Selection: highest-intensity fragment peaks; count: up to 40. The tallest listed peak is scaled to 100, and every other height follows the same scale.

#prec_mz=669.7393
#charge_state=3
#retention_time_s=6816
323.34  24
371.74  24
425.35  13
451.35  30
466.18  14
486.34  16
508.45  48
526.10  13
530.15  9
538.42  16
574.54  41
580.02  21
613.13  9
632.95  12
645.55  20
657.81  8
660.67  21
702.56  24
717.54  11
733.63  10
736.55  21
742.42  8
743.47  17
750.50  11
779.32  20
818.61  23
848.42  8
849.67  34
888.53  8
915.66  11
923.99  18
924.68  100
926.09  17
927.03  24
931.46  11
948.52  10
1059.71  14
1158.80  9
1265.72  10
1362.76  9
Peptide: (+304.21)-GIVPFLQVFGHGK(+304.21) [0.99]
Error: -0.1 ppm; Share of listed intensity explained: 46%; Species: Mus musculus; Neutral mass: 2006.196 Da; Order taken from the database: G1-V3, P4-F5, L6-Q7
Fragment ions:
- 323.34: y3++
- 425.35: y5++
- 451.35: y1
- 508.45: y2
- 574.54: b3
- 580.02: b8++
- 645.55: y3
- 702.56: y4
- 717.54: y10++
- 750.50: b11++
- 779.32: b12++
- 818.61: b5
- 849.67: y5
- 948.52: y6
- 1059.71: b7
- 1158.80: b8

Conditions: The specimen is from Mus musculus. Experimental condition: material: retina; mixed conditions: nine mouse strains at 4, 12 and 18 months, both sexes, plus pooled carrier channel. Protein digestion was performed with trypsin. MS/MS on Orbitrap Eclipse, fragmentation by CID. The fragment scans are low resolution (about ±0.5 m/z).